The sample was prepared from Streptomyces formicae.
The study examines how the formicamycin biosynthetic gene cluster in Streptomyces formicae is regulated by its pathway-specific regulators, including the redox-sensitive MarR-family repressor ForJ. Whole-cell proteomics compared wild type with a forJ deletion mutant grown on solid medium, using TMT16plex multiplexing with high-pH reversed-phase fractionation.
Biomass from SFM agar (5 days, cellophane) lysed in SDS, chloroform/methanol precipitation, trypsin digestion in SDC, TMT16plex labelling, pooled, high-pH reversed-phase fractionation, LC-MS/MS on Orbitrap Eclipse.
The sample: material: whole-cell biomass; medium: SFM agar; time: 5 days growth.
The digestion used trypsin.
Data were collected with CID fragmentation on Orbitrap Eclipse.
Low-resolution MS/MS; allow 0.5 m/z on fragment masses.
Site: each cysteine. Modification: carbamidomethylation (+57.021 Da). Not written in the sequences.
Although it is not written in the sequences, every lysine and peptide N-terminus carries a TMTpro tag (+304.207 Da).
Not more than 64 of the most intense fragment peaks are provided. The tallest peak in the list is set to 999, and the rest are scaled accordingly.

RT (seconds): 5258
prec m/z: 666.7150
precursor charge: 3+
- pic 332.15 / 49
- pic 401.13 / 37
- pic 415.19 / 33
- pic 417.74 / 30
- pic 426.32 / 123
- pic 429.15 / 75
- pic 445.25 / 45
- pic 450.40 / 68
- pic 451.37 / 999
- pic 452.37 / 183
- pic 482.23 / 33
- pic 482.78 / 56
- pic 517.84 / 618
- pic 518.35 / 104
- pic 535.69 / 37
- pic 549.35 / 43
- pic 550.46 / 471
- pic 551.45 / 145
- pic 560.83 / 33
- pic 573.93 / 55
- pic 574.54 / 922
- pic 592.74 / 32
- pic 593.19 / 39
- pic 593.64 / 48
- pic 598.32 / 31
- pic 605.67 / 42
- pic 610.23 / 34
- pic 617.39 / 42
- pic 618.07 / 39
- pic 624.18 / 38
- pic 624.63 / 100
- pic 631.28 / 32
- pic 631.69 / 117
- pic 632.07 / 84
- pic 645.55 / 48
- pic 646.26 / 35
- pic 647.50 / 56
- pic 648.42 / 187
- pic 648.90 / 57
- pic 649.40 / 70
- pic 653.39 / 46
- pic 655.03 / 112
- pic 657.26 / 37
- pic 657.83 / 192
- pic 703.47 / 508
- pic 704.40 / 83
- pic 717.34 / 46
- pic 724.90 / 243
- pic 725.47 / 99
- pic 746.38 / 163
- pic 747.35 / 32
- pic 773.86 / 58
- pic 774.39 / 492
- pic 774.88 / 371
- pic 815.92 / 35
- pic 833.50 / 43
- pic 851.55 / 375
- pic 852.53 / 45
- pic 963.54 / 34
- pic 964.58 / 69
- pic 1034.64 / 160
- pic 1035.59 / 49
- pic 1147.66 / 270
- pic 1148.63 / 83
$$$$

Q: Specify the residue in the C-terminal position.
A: Lysine, written K.

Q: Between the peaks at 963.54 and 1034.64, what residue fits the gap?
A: Subtraction gives 71.10, which matches the residue mass of alanine (A) (71.04).

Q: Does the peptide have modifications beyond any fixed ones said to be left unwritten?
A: No, none to report.

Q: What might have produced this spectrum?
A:
  QGGGVPYAIWDVK | 0.99

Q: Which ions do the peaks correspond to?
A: 426.32 y4 2+, 451.37 y1, 452.37 y1 iso1, 517.84 b8 2+, 550.46 y2, 551.45 y2 iso1, 574.54 b9 2+, 647.50 y3-H2O, 648.42 y8 2+ or y3-NH3, 703.47 b5, 704.40 b5 iso1, 724.90 b11 2+, 774.39 b12 2+, 833.50 y4-H2O, 851.55 y4, 852.53 y4 iso1, 963.54 b7, 964.58 y5, 1034.64 b8, 1147.66 b9, 1148.63 b9 iso1

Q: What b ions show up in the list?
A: b5, b7, b8, b9, b11 and b12.